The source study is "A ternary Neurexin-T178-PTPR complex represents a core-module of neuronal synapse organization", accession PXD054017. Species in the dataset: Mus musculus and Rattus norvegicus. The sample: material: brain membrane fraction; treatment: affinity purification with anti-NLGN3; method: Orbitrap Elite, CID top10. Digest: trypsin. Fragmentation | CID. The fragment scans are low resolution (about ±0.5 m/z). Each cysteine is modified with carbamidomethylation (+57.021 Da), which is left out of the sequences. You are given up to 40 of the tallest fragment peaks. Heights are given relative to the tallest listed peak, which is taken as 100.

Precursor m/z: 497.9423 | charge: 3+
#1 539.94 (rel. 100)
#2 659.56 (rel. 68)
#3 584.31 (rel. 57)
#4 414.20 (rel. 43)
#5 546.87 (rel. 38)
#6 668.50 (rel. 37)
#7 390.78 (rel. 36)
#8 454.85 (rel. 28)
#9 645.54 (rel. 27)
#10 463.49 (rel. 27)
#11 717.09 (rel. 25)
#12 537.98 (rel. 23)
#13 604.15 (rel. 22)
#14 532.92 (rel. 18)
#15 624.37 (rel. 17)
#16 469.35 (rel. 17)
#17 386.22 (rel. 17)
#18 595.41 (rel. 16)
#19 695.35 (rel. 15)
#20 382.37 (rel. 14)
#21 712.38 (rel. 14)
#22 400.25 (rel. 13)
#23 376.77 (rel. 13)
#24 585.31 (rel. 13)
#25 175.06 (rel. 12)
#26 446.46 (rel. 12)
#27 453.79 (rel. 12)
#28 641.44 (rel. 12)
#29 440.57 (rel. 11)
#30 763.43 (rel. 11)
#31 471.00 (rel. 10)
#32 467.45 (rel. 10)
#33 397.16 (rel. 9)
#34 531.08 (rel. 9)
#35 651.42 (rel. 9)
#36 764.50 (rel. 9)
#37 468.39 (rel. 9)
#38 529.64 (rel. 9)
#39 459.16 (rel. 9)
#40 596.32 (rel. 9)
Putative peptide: RQEPLRQPSPQR (0.99)
Theoretical neutral mass: 1490.8066 Da; Cleavages seen: 7 of 11; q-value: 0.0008; Order taken from the database: Q2-E3, P4-L5, P8-S9, P10-Q11
Fragment ions: y1 (175.06), a3 (386.22), b6²⁺ (390.78), b3-NH3 (397.16), y3 (400.25), b3 (414.20), b7²⁺ (454.85), b9-H2O²⁺ (537.98), y9²⁺ (539.94), b9²⁺ (546.87), y5 (584.31), y5 13C (585.31), b10²⁺ or y10-H2O²⁺ (595.41), b5 (624.37), b11²⁺ (659.56), y11²⁺ (668.50), y6-NH3 (695.35), y6 (712.38)